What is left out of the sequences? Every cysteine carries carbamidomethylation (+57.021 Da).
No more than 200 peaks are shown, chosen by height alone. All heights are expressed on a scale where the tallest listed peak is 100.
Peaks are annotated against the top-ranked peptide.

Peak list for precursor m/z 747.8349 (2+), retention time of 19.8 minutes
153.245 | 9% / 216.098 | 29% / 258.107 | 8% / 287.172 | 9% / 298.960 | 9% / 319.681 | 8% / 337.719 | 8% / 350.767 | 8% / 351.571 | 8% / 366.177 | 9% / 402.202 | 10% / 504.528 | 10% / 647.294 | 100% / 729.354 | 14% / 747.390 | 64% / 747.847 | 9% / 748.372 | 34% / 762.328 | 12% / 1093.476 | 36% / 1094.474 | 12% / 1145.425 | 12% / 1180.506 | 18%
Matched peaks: b3+ = 216.10, b5+ = 402.20, y5+ = 647.29, y6+ = 762.33, y9+ = 1093.48, y9+ 13C = 1094.47, y10+ = 1180.51
Potential peptides:
#1 TGGVSPYADPNTCR, 90%
Modified residues: only the fixed ones
Chemical formula: C61H95N19O23S
Calculated mass: 1493.6569 Da
Neutral mass: 1493.655 Da
Termini: one end was not made by the enzyme
Residues whose order the peaks leave open: T1-G3, P6-A8, P10-R14

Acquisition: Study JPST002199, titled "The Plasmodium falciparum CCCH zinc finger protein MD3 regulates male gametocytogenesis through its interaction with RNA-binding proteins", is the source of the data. Conditions of this sample: organism: Plasmodium falciparum. Proteins were proteolysed with trypsin. Fragmentation = HCD.